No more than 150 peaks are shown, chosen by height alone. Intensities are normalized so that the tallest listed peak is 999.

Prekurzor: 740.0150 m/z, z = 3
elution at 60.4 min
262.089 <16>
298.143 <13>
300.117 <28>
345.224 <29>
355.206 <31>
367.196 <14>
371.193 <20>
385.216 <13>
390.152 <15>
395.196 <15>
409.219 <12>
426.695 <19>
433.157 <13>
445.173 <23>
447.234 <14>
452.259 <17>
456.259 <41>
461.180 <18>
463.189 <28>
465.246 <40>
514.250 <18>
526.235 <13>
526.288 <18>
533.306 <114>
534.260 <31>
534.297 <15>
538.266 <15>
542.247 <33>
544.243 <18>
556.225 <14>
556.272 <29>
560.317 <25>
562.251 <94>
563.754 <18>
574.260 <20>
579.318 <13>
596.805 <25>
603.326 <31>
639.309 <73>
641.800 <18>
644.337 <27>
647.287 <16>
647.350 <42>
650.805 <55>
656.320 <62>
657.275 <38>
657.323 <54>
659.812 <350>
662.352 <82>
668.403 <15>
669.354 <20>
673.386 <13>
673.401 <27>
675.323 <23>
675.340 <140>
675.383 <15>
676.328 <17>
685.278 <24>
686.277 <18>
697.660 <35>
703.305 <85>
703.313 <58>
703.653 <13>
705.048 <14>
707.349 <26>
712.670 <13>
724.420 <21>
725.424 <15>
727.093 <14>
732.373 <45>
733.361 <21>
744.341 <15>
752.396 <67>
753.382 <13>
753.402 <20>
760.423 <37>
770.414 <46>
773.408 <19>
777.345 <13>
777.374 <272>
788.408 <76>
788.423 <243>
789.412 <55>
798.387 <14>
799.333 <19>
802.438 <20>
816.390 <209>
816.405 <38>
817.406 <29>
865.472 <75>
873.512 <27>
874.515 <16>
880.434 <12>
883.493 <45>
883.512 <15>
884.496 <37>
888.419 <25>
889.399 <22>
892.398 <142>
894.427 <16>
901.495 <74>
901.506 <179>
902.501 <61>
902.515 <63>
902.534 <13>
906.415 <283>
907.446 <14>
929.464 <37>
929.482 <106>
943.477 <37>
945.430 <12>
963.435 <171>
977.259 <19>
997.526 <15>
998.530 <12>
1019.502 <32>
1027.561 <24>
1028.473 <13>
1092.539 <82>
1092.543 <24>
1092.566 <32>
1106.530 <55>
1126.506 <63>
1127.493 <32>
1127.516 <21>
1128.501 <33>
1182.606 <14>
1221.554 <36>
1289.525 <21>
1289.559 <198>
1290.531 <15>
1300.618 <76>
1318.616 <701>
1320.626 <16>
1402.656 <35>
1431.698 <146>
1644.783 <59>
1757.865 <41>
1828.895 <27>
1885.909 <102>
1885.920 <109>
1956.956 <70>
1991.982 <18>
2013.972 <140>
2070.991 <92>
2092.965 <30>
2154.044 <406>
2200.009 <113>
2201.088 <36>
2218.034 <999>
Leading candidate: M[Oxidation]GGAGALELIYYAC[Carbamidomethyl]EFTHAK
Certainty: 99%
Runners-up: none close
Molecular formula: C99H148N24O30S2 | Theoretical neutral mass: 2217.0235 Da | Precursor error: -0.1 ppm | Intensity explained: 34% | Bond coverage: 17 of 19 | Order taken from the database: H18-K20
Peak assignments: parent+ at 2218.034; b9+ at 816.390; y10+ at 1289.559; y8+ at 963.435; y7+ at 892.398; y18+ at 2013.972; y16+ at 1885.920; b10+ at 929.482; y19+ at 2070.991; b8+ at 703.305; b11+ at 1092.539; b8-CH4SO+ at 639.309; y17+ at 1956.956; b9-CH4SO+ at 752.396; y9+ at 1126.506; y13+ at 1644.783; y6+ at 732.373; y4+ at 456.259; y14+ at 1757.865; y16++ at 943.477; y11+ at 1402.656; y3+ at 355.206; y5+ at 603.326; y15+ at 1828.895; y9+ iso1 at 1127.516; b7+ at 574.260; b9-CH4SO+ iso1 at 753.402; int. GALE at 371.193; y9++ at 563.754; b6+ at 461.180; b3+ at 262.089; b5+ at 390.152; b9-H2O+ at 798.387; y8-H2O+ at 945.430

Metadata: Sampled organism(s): Chryseobacterium nematophagum. Sample details: material: culture supernatant (secreted proteins); time: overnight culture; extract: TCA precipitation. Protease for the digest: trypsin. Spectra from timsTOF HT.